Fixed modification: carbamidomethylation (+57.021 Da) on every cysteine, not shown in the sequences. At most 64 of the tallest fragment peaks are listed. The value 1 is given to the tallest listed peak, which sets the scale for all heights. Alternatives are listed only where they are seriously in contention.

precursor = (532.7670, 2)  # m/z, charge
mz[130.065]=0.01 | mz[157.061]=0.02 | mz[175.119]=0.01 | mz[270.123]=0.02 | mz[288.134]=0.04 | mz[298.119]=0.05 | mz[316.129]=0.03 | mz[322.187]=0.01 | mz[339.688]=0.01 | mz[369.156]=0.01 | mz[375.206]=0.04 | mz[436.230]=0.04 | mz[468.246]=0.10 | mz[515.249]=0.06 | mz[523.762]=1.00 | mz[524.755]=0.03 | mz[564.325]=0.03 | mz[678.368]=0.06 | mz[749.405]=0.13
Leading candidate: EWANKNFR (confidence 0.99)
PTMs: none
Formula: C48H69N15O13
Calculated monoisotopic mass: 1063.5199 Da
Mass error: -0.5 ppm
Matched intensity: 92%
Precursor neutral mass: 1063.519 Da
Fragment matches: 523.762 precursor-H2O++, 749.405 y6, 468.246 y7++, 678.368 y5, 298.119 b2-H2O, 288.134 a2, 375.206 y6++, 436.230 y3, 564.325 y4, 316.129 b2, 322.187 y2, 339.688 y5++, 175.119 y1, 369.156 b3-H2O

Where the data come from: Sample details: run type: standard. Spectra were acquired by HCD fragmentation. No biological sample was used; the peptides were synthesised.